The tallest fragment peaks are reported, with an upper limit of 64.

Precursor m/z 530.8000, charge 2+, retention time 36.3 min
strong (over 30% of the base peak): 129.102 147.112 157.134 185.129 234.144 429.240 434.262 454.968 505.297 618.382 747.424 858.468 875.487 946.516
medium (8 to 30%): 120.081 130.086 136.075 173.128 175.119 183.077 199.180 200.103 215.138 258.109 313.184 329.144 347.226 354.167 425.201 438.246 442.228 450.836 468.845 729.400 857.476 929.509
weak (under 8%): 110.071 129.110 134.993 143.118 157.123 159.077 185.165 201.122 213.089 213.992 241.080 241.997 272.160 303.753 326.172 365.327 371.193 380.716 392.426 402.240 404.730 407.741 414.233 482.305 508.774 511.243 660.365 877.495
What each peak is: 147.112: y(1) +K; 234.144: y(2) +S; 347.226: y(3) +L; 434.262: y(4) +S; 505.297: y(5) +A; 618.382: y(6) +I; 747.424: y(7) +E; 875.487: y(8) +Q; 438.246: y(8) 2+; 946.516: y(9) +A; 185.129: b(2) +IA; 313.184: b(3) +Q; 442.228: b(4) +E; 129.102: y(1)-H2O; 130.086: y(1)-NH3; 729.400: y(7)-H2O; 857.476: y(8)-H2O; 858.468: y(8)-NH3; 429.240: y(8)-H2O 2+; 425.201: b(4)-NH3; 157.134: a(2); 414.233: a(4); 159.077: internal AS; 173.128: internal SL-CO; 200.103: internal AQ; 201.122: internal SL; 258.109: internal QE; 272.160: internal IAS; 329.144: internal AQE; 371.193: internal QEI
Possible peptides:
1. IAQEIASLSK isolated at M+1 (highly likely, 90%)
Molecular formula: C46H82N12O16 | Bonds covered: 9 of 9 | Protein: RalA-binding protein 1 (RALBP1, Q15311) | Location: 455-464 | Species: Homo sapiens | Measured neutral mass: 1059.585 Da (M+1 peak) | Stretches of unproven order: none

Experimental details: Origin (species): Homo sapiens. enzyme=trypsin. Fragmentation type: HCD.